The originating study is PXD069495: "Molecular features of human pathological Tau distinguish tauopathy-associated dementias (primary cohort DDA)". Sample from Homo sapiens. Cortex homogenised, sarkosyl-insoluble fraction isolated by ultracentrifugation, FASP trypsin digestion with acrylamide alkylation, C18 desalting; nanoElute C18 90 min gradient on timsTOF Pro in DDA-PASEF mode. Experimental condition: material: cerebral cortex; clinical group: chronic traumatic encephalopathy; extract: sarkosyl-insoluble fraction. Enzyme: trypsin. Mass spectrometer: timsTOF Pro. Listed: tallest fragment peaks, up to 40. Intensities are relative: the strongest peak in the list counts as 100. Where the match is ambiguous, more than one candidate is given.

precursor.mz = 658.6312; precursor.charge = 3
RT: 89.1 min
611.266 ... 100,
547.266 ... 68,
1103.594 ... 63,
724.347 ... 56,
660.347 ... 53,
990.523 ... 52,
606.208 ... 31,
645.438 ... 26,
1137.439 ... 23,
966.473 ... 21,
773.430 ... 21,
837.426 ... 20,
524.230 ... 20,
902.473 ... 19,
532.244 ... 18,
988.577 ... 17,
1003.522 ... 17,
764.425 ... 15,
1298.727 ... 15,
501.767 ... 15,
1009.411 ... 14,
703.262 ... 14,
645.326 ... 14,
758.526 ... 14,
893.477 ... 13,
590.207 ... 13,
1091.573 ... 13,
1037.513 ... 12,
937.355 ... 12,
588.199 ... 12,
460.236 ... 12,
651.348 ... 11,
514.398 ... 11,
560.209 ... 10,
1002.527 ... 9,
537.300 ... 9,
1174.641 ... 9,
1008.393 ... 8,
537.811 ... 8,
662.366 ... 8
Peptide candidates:
* MEDTEPFSAELLSAM(ox)MR	55%
* MEDTEPFSAELLSAMM(ox)R	40%
Measured neutral mass: 1972.872 Da
Labelled peaks (best match): 524.230 -> y4; 611.266 -> y5; 724.347 -> y6; 837.426 -> y7; 966.473 -> y8; 1037.513 -> y9; 606.208 -> b5; 703.262 -> b6; 937.355 -> b8; 1008.393 -> b9; 1137.439 -> b10; 460.236 -> y4-CH4SO; 547.266 -> y5-CH4SO; 660.347 -> y6-CH4SO; 773.430 -> y7-CH4SO; 902.473 -> y8-CH4SO; 588.199 -> b5-H2O; 645.326 -> internal PFSAEL